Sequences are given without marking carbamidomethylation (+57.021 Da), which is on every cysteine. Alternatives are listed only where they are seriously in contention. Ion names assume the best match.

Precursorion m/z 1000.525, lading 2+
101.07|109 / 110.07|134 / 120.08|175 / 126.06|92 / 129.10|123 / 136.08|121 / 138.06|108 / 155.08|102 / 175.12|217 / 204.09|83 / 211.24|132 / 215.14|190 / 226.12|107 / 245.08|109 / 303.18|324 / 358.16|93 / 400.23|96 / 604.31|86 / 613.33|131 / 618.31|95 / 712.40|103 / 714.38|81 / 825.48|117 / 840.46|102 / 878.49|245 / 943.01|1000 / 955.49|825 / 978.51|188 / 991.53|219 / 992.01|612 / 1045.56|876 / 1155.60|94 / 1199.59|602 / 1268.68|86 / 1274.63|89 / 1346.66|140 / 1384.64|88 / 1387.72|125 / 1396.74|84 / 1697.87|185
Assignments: {"y1": 175.12, "y2": 303.18, "y5": 604.31, "y9": 1045.56, "y11": 1274.63, "y12": 1387.72, "y15^2": 878.49, "y16^2": 943.01, "b2": 245.08, "b3": 358.16, "b5": 613.33, "b7": 840.46, "b8": 955.49, "b10": 1155.60, "b11": 1268.68, "b12": 1396.74, "b15": 1697.87, "parent-H2O^2": 991.53, "parent-NH3^2": 992.01, "immonium Q": 101.07}
Ranking:
- DEIVRLNDSILQATEQR	confident
Modifications: none
Elemental formula: C83H142N26O31
Explained intensity: 66%
Bond coverage: 12 of 16
From protein: Desmoplakin (DSP, P15924)
Residues: 1251-1267
Neutral mass: 1999.035 Da

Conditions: Sample origin: Homo sapiens. Sample details: material: stimulated saliva; extract: LysC and trypsin digest; method: nano-LC C18 reversed phase, Q Exactive HF, top12 DDA HCD. The proteins had been digested by trypsin. The fragmentation method was HCD.